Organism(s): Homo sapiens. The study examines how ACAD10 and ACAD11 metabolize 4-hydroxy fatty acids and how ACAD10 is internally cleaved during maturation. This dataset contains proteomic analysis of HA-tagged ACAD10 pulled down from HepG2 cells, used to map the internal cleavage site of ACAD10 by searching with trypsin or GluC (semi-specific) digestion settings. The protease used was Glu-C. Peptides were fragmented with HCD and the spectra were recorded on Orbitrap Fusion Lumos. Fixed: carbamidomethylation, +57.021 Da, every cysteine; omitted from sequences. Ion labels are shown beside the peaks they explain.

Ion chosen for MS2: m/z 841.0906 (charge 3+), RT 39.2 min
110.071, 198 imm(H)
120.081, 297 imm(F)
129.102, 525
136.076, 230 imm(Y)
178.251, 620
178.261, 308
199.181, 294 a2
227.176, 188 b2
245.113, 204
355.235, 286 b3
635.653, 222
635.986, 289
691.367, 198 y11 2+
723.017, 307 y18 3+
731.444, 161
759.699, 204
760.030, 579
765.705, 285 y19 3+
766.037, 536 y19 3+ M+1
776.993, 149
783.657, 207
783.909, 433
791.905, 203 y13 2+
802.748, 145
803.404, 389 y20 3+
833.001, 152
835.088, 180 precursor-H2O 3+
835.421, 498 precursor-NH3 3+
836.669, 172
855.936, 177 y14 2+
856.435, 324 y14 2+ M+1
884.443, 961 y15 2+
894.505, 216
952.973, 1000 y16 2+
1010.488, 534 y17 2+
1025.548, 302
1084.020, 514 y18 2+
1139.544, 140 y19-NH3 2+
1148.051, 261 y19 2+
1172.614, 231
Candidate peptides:
* LLQFDHGQSNPTYYIRLANRD (high, 90%)
Mods: none | Calculated monoisotopic mass: 2520.2510 Da | Error: -0.4 ppm | Explained intensity: 61% | Bonds covered: 9 of 20 | Protein's organism: Homo sapiens | Neutral mass: 2520.250 Da